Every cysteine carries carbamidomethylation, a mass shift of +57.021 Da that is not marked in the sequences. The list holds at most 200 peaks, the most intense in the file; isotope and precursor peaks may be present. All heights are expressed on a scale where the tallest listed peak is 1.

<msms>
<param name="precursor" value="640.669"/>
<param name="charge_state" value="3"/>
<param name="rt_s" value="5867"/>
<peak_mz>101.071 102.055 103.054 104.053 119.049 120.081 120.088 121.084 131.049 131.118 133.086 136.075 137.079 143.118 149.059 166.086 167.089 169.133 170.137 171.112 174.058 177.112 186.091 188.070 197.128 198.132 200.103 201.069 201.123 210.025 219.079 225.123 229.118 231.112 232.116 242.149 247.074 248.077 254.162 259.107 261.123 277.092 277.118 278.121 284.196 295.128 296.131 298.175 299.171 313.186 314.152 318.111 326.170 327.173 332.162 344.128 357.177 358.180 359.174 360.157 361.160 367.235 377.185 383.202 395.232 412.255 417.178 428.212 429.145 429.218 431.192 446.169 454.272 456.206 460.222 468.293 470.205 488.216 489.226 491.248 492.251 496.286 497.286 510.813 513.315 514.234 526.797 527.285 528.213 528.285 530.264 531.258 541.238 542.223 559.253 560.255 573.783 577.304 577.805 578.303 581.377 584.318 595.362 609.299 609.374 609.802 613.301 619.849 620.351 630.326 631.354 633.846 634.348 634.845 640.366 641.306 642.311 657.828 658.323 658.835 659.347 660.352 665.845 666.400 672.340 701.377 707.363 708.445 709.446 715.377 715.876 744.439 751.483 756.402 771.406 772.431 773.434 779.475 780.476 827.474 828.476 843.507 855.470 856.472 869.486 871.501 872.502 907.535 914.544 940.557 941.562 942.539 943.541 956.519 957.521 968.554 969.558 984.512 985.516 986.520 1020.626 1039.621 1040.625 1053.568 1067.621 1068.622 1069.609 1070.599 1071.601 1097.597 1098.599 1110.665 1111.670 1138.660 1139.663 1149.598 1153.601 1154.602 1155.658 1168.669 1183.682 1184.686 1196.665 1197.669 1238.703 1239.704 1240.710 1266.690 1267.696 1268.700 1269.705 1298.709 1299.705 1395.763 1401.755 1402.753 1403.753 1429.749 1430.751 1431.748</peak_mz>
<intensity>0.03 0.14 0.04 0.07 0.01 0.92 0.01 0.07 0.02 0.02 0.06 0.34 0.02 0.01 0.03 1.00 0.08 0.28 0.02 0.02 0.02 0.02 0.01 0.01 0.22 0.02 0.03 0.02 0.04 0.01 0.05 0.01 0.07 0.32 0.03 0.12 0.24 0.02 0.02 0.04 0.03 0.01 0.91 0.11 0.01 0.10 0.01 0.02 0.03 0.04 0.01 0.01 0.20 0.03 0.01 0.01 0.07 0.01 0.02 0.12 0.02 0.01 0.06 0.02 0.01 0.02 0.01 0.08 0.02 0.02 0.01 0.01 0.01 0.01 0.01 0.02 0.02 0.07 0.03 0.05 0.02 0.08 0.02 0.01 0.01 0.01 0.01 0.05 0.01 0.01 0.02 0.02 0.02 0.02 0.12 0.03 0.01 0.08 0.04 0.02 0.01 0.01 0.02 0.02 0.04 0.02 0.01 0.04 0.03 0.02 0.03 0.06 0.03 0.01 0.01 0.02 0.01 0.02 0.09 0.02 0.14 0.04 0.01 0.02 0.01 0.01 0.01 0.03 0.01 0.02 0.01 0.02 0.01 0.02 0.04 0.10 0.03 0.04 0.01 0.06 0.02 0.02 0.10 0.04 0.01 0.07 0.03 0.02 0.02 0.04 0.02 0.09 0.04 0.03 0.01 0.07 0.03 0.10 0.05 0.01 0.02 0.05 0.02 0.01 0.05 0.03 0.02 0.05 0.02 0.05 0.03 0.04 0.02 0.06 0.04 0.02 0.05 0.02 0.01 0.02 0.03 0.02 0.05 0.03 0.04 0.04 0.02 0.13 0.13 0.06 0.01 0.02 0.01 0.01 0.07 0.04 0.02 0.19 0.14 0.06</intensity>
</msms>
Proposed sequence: MDLQAVLPRELYPVEF (almost certain, 99%)
Elemental formula: C89H138N20O25S
Theoretical neutral mass: 1918.9863 Da
Backbone bonds with an ion: 11 of 15
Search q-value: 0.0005
From protein: Sigma intracellular receptor 2 (TMEM97, Q5BJF2)
Taxon: Homo sapiens
Precursor neutral mass: 1918.985 Da
Order taken from the database: M1-D2, P8-E10, P13-V14
Interpreted peaks:
- immonium Q, 101.071
- immonium E, 102.055
- immonium M, 104.053
- immonium F, 120.081
- immonium F isotope, 121.084
- immonium Y, 136.075
- immonium Y isotope, 137.079
- AV-CO internal, 143.118
- y1, 166.086
- y1 isotope, 167.089
- PV-CO internal, 169.133
- PV-CO internal isotope, 170.137
- AV internal, 171.112
- PV internal, 197.128
- PV internal isotope, 198.132
- QA internal, 200.103
- DL-CO internal, 201.123
- a2, 219.079
- DL internal, 229.118
- LQ internal, 242.149
- b2, 247.074
- b2 isotope, 248.077
- PR internal, 254.162
- YP internal, 261.123
- y2-H2O, 277.118
- y2-H2O isotope, 278.121
- AVL internal, 284.196
- y2, 295.128
- y2 isotope, 296.131
- QAV internal, 299.171
- LQA internal, 313.186
- PVE internal, 326.170
- PVE internal isotope, 327.173
- a3, 332.162
- DLQ internal, 357.177
- DLQ internal isotope, 358.180
- b3, 360.157
- b3 isotope, 361.160
- PRE internal, 383.202
- LQAV internal, 412.255
- DLQA internal, 428.212
- DLQA internal isotope, 429.218
- a4, 460.222
- b4-H2O, 470.205
- b4, 488.216
- y4, 491.248
- y4 isotope, 492.251
- LPRE internal, 496.286
- LPRE internal isotope, 497.286
- a5, 531.258
- b5-H2O, 541.238
- b5-NH3, 542.223
- b5, 559.253
- b5 isotope, 560.255
- b10 2+, 577.304
- b10 2+ isotope, 577.805
- b10 2+ 2nd isotope, 578.303
- a6, 630.326
- b11 2+, 633.846
- b11 2+ isotope, 634.348
- b11 2+ 2nd isotope, 634.845
- b6, 658.323
- PRELY internal, 659.347
- PRELY internal isotope, 660.352
- b12 2+, 715.377
- b12 2+ isotope, 715.876
- PRELYP internal, 756.402
- b7, 771.406
- y9, 1149.598
- b10, 1153.601
- b10 isotope, 1154.602
- b11, 1266.690
- b11 isotope, 1267.696
- b11 2nd isotope, 1268.700
- b11 3rd isotope, 1269.705
- a12, 1401.755
- a12 isotope, 1402.753
- a12 2nd isotope, 1403.753
- b12, 1429.749
- b12 isotope, 1430.751
- b12 2nd isotope, 1431.748

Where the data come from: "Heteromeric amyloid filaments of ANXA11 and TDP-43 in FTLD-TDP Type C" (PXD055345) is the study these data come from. The sample was prepared from Homo sapiens. Experimental condition: material: prefrontal cortex, sarkosyl-insoluble filament extract; clinical group: FTLD-TDP type C; extract: sarkosyl-insoluble, chymotrypsin digest; fraction: 2. Protease used: chymotrypsin. Acquisition: HCD on Q Exactive Plus.